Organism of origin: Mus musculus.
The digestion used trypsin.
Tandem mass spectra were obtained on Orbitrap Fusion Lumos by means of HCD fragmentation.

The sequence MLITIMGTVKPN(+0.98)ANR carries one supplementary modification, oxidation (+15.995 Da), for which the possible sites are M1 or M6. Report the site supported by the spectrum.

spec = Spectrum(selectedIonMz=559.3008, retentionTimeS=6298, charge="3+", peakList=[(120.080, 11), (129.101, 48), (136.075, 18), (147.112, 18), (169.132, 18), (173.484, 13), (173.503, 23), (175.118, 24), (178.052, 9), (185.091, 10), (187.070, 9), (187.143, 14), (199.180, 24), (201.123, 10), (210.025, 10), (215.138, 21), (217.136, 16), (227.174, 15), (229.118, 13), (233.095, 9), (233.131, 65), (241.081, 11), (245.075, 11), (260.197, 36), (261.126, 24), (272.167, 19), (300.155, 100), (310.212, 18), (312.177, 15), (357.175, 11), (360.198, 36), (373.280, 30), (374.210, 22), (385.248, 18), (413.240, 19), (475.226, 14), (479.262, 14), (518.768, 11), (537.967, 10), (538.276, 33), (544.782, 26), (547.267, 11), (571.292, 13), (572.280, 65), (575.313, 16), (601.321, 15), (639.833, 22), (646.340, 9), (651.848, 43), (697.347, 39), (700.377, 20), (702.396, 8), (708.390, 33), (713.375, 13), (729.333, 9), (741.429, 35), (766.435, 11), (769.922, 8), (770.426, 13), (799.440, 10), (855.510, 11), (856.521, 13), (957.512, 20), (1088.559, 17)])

When tested against y10++ at 544.782, y12++ at 651.848 and y13++ at 708.390, the placement at M1 holds and the placement at M6 does not. The location is M1: M(+15.99)LITIMGTVKPN(+0.98)ANR.

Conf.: high, 95%
Explained peaks: {"175.118": "y1+ +R", "360.198": "y3+ +AN", "475.226": "y4+ +N(+0.98)", "572.280": "y5+ +P", "700.377": "y6+ +K", "799.440": "y7+ +V", "957.512": "y9+ +GT", "479.262": "y9++", "1088.559": "y10+ +M", "544.782": "y10++", "601.321": "y11++ +I", "651.848": "y12++ +T", "708.390": "y13++ +I", "261.126": "b2+ +M(+15.99)L", "374.210": "b3+ +I", "310.212": "b3-CH4SO+", "233.131": "a2+", "537.967": "parent-CH4SO+++"}